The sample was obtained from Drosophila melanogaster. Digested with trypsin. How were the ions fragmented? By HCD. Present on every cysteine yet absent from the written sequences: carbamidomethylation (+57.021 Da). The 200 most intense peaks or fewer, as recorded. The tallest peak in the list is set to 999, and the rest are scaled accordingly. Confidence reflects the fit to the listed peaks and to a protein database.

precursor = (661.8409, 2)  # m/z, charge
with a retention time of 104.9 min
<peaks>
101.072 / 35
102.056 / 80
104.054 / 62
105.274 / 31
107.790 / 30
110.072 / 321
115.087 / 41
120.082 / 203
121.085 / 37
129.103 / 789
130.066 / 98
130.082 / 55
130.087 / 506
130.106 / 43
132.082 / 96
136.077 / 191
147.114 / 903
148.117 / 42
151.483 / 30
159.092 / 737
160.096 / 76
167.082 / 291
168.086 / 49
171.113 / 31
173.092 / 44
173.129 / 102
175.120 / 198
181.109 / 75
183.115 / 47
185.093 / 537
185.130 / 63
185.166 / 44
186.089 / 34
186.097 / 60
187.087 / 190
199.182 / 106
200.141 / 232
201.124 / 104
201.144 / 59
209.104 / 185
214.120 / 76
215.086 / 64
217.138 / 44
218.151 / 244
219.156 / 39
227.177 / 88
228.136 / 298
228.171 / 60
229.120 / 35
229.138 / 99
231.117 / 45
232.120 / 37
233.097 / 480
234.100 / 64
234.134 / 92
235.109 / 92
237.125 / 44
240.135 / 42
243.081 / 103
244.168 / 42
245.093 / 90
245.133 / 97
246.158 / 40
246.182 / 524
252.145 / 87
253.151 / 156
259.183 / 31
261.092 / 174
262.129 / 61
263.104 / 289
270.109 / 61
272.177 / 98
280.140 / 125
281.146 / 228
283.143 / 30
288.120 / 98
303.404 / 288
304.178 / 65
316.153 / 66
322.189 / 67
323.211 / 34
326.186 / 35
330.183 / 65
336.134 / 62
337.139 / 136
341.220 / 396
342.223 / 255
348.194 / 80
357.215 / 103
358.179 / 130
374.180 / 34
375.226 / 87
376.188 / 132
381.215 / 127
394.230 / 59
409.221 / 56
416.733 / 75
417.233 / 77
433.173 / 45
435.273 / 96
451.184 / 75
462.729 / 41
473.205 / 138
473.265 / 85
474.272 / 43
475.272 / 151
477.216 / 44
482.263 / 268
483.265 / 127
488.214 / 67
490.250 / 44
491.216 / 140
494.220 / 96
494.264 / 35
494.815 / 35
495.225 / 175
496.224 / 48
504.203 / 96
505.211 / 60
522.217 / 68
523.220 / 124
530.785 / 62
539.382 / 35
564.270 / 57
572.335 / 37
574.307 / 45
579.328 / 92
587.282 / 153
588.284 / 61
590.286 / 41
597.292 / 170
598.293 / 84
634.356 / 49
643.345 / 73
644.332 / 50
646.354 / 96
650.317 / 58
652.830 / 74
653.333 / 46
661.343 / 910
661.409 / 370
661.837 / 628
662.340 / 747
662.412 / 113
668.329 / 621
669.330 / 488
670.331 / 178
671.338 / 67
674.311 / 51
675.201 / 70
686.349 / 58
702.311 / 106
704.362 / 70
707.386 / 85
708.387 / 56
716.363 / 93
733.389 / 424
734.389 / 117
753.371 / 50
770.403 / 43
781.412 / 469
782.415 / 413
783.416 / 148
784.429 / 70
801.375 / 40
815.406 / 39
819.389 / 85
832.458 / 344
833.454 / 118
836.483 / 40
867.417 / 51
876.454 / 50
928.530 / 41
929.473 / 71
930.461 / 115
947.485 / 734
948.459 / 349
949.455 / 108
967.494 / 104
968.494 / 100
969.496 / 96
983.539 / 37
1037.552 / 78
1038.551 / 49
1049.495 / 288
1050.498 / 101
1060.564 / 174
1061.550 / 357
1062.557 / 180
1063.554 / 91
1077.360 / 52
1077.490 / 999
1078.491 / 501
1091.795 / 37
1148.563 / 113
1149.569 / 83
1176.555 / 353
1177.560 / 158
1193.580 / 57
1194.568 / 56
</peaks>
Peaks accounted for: immonium E 102.056, immonium F 120.082, immonium F isotope 121.085, y1-H2O 129.103, y1-NH3 130.087, y1 147.114, y1 isotope 148.117, y2-H2O 228.171, a2 235.109, b2-H2O 245.093, y2 246.182, b2 263.104, int. SLD 316.153, a3 348.194, y3-H2O 357.215, b3-H2O 358.179, y3 375.226, b3 376.188, y7++ 416.733, y7++ isotope 417.233, b4-H2O 473.205, int. SRDE 488.214, y4 490.250, b4 491.216, y9++ 530.785, y10++ 574.307, b5 590.286, y5 646.354, parent-H2O++ 652.830, parent-H2O++ isotope 653.333, parent++ 661.837, parent++ isotope 662.340, y6-NH3 716.363, y6 733.389, y6 isotope 734.389, b7-H2O 815.406, y7 832.458, y7 isotope 833.454, y8-H2O 929.473, y8-NH3 930.461, y8 947.485, a9 1049.495, a9 isotope 1050.498, y9 1060.564, b9 1077.490, b9 isotope 1078.491, a10 1148.563, a10 isotope 1149.569, b10 1176.555, b10 isotope 1177.560
Rank 1: [Formyl]-FSLDVSRDEVK, 55%; FS[Formyl]LDVSRDEVK, 30%; something else, 15%
Protein match: Glutamate dehydrogenase, mitochondrial (Gdh, P54385); Position in protein: 143-153; Species: Drosophila melanogaster